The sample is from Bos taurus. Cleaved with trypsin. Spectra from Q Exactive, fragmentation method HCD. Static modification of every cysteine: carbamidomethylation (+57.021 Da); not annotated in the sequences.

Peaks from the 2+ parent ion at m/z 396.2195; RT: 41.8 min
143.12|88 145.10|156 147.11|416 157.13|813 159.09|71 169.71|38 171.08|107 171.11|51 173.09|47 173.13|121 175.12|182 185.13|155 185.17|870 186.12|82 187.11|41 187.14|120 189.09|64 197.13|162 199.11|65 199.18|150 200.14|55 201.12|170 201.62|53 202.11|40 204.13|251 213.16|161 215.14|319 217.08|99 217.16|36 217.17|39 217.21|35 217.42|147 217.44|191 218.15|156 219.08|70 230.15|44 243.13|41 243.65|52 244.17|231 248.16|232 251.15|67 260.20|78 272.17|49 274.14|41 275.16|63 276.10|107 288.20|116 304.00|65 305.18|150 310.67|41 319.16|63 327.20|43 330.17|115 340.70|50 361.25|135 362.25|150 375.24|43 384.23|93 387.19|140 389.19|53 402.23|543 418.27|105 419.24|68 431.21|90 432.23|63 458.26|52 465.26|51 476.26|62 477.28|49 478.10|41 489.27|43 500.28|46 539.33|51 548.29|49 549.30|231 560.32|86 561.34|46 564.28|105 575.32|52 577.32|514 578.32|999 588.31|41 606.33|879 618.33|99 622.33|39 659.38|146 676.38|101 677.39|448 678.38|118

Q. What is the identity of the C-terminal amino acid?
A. Lysine, symbol K.

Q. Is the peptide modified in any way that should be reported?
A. No, none to report.

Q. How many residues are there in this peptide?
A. 7 residues long.

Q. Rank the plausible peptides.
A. ELFPTGK [high, 95%]

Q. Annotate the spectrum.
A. 147.11 [y1], 186.12 [y2-H2O], 187.11 [y2-NH3], 201.62 [y4^2], 204.13 [y2], 215.14 [a2], 243.13 [b2], 275.16 [y5^2], 305.18 [y3], 384.23 [y4-H2O], 402.23 [y4], 549.30 [y5]